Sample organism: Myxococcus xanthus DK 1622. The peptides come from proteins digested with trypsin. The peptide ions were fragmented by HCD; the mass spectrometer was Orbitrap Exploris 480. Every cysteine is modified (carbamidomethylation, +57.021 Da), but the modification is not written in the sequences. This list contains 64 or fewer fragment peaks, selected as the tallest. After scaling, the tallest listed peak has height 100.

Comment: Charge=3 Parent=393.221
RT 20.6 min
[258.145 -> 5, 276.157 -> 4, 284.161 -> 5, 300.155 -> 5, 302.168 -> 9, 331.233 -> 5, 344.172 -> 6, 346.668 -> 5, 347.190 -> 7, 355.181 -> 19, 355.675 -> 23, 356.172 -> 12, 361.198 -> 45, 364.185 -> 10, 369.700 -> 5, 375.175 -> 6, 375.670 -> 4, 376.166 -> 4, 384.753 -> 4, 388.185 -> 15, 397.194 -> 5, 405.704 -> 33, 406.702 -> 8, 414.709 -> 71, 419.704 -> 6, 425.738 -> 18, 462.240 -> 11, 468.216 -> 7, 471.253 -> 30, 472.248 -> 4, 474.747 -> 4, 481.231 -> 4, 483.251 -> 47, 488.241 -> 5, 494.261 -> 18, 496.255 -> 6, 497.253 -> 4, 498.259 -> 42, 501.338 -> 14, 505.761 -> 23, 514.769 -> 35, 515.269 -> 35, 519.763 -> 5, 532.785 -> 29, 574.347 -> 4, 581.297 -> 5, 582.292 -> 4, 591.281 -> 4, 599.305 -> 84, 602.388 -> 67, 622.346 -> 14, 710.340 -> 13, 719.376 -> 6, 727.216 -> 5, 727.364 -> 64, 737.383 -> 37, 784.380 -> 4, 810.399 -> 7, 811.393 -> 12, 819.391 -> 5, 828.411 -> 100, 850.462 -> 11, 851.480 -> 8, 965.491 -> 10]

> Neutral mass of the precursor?
It comes to 1176.641 Da, via (m/z − 1.00728) × 3.

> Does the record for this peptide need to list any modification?
No, none to report.

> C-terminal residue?
K (lysine).

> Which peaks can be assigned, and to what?
276.157 [y(2)], 347.190 [y(3)], 494.261 [y(4)], 622.346 [y(5)], 737.383 [y(6)], 850.462 [y(7)], 425.738 [y(7)(2+)], 284.161 [y(7)(3+)], 965.491 [y(8)], 483.251 [y(8)(2+)], 532.785 [y(9)(2+)], 258.145 [y(2)-H2O], 719.376 [y(6)-H2O]

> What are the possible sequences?
1. LVDIDKFAEK, high